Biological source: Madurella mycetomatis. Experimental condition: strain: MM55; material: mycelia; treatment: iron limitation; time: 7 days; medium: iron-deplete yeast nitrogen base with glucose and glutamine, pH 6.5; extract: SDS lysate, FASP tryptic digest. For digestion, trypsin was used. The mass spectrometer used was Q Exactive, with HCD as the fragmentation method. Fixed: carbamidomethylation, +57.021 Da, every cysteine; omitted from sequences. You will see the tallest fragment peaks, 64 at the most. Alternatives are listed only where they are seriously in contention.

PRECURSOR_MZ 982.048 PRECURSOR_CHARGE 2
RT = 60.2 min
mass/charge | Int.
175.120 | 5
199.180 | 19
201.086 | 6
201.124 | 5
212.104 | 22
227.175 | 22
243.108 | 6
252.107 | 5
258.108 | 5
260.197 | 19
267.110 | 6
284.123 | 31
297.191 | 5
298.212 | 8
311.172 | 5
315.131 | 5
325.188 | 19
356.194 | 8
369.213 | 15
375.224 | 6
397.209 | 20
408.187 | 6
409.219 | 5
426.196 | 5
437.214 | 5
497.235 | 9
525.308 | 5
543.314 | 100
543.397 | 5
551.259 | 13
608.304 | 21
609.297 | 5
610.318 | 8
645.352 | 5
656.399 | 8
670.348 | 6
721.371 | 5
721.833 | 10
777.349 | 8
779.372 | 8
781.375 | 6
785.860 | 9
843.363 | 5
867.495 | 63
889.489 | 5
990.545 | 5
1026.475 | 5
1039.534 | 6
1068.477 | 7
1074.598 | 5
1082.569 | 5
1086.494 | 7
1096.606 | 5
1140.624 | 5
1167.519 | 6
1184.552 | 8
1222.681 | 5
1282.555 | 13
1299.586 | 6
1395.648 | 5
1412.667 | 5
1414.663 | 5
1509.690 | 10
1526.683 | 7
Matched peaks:
  260.20 y2 +IK
  375.22 y3 +D
  543.31 y5 +PA
  656.40 y6 +I
  867.50 y8 +PN
  1222.68 y11 +QNI
  227.18 b2 +II
  298.21 b3 +A
  1096.61 b11
  525.31 y5-H2O
  610.32 b7-H2O
  199.18 a2
  258.11 int(AEG)
  284.12 int(PAD)
  315.13 int(AEGG)
  325.19 int(NIP)
  356.19 int(IQN)
  397.21 int(IPAD)
  608.30 int(PNIPAD)
Candidate: IIAEGGSIQNIPNIPADIK
Probability correct: 0.90
Alternative assignments: none in contention
Monoisotopic mass: 1962.0786 Da
Share of listed intensity explained: 54%
Bonds covered: 8 of 18
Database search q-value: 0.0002
Protein: Ribonucleoside-diphosphate reductase (MMYC01_201209, A0A175WI11)
Residues: 660-678
Protein's organism: Madurella mycetomatis
Observed mass: 1962.081 Da